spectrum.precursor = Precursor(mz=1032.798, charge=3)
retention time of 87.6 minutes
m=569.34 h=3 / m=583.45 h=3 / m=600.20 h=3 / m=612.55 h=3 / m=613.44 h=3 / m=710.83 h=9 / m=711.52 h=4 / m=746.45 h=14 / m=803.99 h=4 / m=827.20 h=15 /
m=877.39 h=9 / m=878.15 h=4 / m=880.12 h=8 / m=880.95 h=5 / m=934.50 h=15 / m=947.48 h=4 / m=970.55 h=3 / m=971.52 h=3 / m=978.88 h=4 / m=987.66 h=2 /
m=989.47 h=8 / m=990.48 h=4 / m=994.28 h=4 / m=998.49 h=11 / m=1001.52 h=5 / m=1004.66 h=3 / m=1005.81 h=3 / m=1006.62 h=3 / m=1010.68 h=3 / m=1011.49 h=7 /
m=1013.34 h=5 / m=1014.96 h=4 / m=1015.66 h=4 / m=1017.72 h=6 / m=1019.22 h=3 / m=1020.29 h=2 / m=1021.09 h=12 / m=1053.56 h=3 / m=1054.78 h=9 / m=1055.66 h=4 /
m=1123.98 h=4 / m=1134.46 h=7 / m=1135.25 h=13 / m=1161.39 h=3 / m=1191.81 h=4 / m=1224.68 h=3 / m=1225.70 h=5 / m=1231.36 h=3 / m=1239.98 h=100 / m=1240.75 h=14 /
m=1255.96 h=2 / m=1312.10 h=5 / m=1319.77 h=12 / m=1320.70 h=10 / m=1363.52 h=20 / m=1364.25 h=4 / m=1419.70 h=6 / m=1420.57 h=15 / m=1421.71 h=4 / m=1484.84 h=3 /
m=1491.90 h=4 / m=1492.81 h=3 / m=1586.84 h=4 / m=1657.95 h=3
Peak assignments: 569.34: y4; 1224.68: y10; 1420.57: y12 +PV; 710.83: y12²⁺; 746.45: y13²⁺ +A; 877.39: y15²⁺ +FD; 998.49: y17²⁺ +Q(deam)L; 1054.78: y18²⁺ +L; 1135.25: y19²⁺ +C(cam); 1191.81: y20²⁺ +L; 1239.98: y21²⁺ +P; 827.20: y21³⁺; 1363.52: y23²⁺ +SC(cam); 1484.84: y25²⁺ +EL; 987.66: b17²⁺; 989.47: y17-H2O²⁺; 600.20: b5-H2O; 1421.71: y12 M+1
Best hit: QELSC(cam)PLC(cam)LQ(deam)LFDAPVTAEC(cam)GHSFC(cam)R
Probability: 70%
Could also be: QELSC(cam)PLC(cam)LQLFDAPVTAEC(cam)GHSFC(cam)R selected as M+1 - 10%; anything else - 20%
Taxon: Mus musculus
Observed mass: 3095.372 Da

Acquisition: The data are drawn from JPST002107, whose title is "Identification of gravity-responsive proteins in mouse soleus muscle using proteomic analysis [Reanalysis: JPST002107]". organism=Mus musculus. Digested with trypsin. The instrument was LTQ Orbitrap Elite, and the fragmentation method was CID. The fragment scans are low resolution (about ±0.5 m/z).